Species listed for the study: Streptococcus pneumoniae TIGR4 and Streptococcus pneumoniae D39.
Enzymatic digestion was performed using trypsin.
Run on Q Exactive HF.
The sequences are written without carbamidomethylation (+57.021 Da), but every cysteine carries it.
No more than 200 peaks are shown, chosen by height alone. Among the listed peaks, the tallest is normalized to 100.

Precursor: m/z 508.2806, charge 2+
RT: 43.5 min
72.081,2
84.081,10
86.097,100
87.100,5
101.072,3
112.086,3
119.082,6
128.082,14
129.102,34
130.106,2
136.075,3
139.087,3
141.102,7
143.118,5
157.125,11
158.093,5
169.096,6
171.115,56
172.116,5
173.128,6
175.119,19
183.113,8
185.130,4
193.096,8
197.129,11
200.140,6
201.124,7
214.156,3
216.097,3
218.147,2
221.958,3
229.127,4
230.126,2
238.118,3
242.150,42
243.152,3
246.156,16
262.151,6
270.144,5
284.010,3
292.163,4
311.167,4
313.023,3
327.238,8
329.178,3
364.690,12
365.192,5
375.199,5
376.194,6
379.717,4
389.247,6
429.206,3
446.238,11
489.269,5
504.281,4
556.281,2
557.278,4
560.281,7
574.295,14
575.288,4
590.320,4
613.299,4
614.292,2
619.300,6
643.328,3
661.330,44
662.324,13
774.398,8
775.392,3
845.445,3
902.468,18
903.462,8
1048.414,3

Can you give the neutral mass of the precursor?
1014.547 Da, which is the difference m/z − 1.00728 multiplied by 2.

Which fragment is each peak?
ion	m/z
y(1)	175.119
y(2)	246.156
y(3)	375.199
y(4)	446.238
y(5)	574.295
y(6)	661.330
y(8)	845.445
y(9)	902.468
b(2)	171.115
b(3)	242.150
y(1)-NH3	158.093
y(2)-NH3	229.127
y(4)-NH3	429.206
y(5)-H2O	556.281
y(5)-NH3	557.278
a(2)	143.118
a(3)	214.156
int(LS-CO)	173.128
int(LS-H2O)	183.113
int(AL)	185.130
int(LS)	201.124
int(SQ)	216.097
imm L/I	86.097
imm Q	101.072
imm R-NH3	112.086
imm L/I 13C	87.100
b(2) 13C	172.116
b(3) 13C	243.152

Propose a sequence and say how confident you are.
IGALSQAEAR
Est. probability: 0.99
Competing matches: -

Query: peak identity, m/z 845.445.
The peak at m/z 845.445 comes from y(8), that is, the last 8 residues (ALSQAEAR), charge 1+.